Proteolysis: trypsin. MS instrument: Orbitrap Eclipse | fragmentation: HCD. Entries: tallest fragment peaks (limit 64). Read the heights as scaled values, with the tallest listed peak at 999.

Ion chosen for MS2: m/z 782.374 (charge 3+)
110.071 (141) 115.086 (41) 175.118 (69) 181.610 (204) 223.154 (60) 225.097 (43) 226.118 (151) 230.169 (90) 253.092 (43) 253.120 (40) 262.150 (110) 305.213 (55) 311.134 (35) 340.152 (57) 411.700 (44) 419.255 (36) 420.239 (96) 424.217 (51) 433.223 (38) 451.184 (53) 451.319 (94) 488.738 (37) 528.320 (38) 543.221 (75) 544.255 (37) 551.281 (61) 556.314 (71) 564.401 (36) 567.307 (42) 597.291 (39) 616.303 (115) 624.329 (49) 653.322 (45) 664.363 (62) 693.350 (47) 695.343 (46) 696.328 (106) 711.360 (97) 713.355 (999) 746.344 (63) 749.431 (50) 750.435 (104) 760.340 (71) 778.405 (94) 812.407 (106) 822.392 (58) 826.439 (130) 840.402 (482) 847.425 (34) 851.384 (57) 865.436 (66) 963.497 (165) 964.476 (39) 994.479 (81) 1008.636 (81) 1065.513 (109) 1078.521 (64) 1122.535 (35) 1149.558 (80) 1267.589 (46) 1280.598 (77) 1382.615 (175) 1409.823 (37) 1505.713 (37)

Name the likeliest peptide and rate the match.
{"(+304.21)-DFGSEPQMADHLPPQESR": "almost certain"}

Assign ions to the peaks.
- y1, 175.118
- y2, 262.150
- y5, 616.303
- y6, 713.355
- y7, 826.439
- y8, 963.497
- y9, 1078.521
- y10, 1149.558
- y11, 1280.598
- y13, 1505.713
- b1, 420.239
- b2, 567.307
- b3, 624.329
- b4, 711.360
- b5, 840.402
- b7, 1065.513
- b9, 1267.589
- b10, 1382.615
- b11++, 760.340
- y6-H2O, 695.343
- y6-NH3, 696.328
- b4-H2O, 693.350
- b5-H2O, 822.392
- a5, 812.407
- int. DH-CO, 225.097
- int. PQ, 226.118
- int. DH, 253.092
- int. PQMAD, 543.221
- immonium H, 110.071
- intact tag, 305.213

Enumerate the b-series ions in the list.
b1, b2, b3, b4, b5, b7, b9, b10 and b11.